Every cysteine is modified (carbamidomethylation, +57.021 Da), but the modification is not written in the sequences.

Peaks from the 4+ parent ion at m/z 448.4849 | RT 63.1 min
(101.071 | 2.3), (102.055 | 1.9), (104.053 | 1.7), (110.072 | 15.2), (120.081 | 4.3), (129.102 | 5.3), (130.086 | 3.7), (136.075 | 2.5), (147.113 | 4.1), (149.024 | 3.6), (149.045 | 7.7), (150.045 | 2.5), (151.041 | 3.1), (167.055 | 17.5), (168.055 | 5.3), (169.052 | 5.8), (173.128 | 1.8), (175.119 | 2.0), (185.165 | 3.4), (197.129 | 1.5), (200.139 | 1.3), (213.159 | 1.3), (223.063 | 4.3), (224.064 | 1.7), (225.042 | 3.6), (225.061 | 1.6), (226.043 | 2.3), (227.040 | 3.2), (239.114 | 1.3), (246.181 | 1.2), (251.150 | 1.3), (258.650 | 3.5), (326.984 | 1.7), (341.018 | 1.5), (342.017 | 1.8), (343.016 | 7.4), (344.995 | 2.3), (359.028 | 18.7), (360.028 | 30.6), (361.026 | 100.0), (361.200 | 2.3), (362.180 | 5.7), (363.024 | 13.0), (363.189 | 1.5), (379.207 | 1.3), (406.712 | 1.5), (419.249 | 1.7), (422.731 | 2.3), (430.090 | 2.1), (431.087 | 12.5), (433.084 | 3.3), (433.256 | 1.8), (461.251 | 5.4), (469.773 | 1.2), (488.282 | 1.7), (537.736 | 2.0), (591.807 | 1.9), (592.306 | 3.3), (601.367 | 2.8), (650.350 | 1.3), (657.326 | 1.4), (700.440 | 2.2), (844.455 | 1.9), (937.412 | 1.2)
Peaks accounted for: 147.113: y1 +K, 246.181: y2 +V, 488.282: y4 +NQ, 601.367: y5 +I, 700.440: y6 +V, 419.249: y7++ +H, 469.773: y8++ +T, 591.807: y10++ +DE, 657.326: y11++ +M, 379.207: b3 +QLH, 129.102: y1-H2O, 130.086: y1-NH3, 361.200: b3-H2O, 362.180: b3-NH3, 461.251: b4-NH3, 937.412: b8-NH3, 537.736: b9-NH3++, 101.071: a1, 102.055: Imm-E, 104.053: Imm-M, 110.072: Imm-H
Top hit: QLHVMDETHVINQVK
How sure: almost certain, 99%
Monoisotopic mass: 1789.9145 Da
Mass error: -2.2 ppm
Cleavages seen: 10 of 14
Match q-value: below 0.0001
Protein: Actin-related protein 6 (Actr6, Q9D864)
Protein positions: 192-206
Taxon: Mus musculus
Neutral mass: 1789.910 Da
Order taken from the database: Q1-H3, D6-E7, N12-Q13

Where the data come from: This sample is of Mus musculus origin. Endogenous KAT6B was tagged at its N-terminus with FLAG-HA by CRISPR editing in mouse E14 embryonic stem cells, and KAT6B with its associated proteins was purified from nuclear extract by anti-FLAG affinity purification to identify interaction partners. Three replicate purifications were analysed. Conditions of this sample: strain: E14 embryonic stem cells; material: nuclear extract; genotype: endogenous N-terminal FLAG-HA-tagged Kat6b; treatment: FLAG affinity purification, bait KAT6B; extract: anti-FLAG pull-down eluate, in-gel trypsin digest. Enzymatic digestion was performed using trypsin. These are HCD spectra acquired on Orbitrap Fusion Lumos.